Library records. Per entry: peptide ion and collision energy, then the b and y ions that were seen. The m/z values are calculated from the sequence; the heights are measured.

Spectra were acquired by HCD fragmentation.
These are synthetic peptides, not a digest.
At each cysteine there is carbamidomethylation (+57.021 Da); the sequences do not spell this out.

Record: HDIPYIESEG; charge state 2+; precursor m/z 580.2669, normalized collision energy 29
626.293, int 9999 b5
739.377, int 7997 b6
868.420, int 5497 b7
366.177, int 5097 b3
292.114, int 2300 y3
955.452, int 2099 b8
370.192, int 1899 b6++
253.093, int 1800 b2
205.082, int 800 y2
463.230, int 700 b4
434.714, int 600 b7++
421.157, int 400 y4

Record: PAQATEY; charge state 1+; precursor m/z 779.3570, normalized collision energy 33
297.156, int 9999 b3
368.193, int 3999 b4
169.097, int 1700 b2
469.241, int 1400 b5
598.283, int 1100 b6
412.171, int 900 y3
611.267, int 400 y5

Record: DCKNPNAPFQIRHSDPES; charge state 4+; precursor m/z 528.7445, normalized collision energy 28
656.818, int 9999 y11++
594.278, int 5497 b15+++
106.050, int 5297 y1
332.145, int 4599 y3
692.336, int 3401 y12++
518.203, int 3200 b4
365.153, int 2900 b6++
612.971, int 2600 y16+++
400.671, int 2300 b7++
669.643, int 2300 b17+++
532.258, int 1999 y14+++
276.065, int 1800 b2
404.160, int 1000 b3
608.291, int 900 y10++
800.336, int 800 b7
749.358, int 700 y13++
890.913, int 700 b15++
555.935, int 600 b14+++
438.214, int 500 y11+++
729.298, int 500 b6
526.925, int 400 b13+++
666.315, int 400 y17+++
797.884, int 400 y14++
308.131, int 300 b5++
721.354, int 300 b12++
259.605, int 200 b4++
449.198, int 200 b8++
615.255, int 200 b5
447.172, int 100 y4

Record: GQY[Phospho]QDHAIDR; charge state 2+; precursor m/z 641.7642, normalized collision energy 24
549.224, int 9999 y8++
175.119, int 7699 y1
1108.410, int 6699 b9
474.267, int 6401 y4
611.326, int 5200 y5
1097.441, int 5200 y8
290.146, int 4799 y2
993.383, int 4199 b8
726.353, int 4099 y6
809.261, int 4099 b6
854.411, int 3999 y7
186.087, int 3601 b2
429.117, int 3401 b3
672.203, int 3300 b5
403.230, int 3100 y3
880.299, int 2600 b7
557.176, int 1899 b4

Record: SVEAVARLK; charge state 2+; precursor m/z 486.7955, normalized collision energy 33
786.483, int 9999 y7
657.441, int 5400 y6
187.108, int 4099 b2
586.404, int 2800 y5
487.335, int 2700 y4
316.150, int 1300 b3
393.745, int 1000 y7++
387.187, int 800 b4
147.113, int 500 y1
443.279, int 400 y8++
416.298, int 300 y3
713.394, int 300 b7
260.197, int 200 y2
293.705, int 200 y5++
329.224, int 200 y6++

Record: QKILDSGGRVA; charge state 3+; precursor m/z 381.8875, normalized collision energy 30
459.267, int 9999 y5
370.245, int 7201 b3
402.246, int 6201 y4
546.299, int 5698 y6
598.356, int 2300 b5
661.326, int 2199 y7
483.329, int 1800 b4
257.161, int 1000 b2
273.653, int 600 y6++
345.224, int 400 y3
189.123, int 300 y2
230.137, int 300 y5++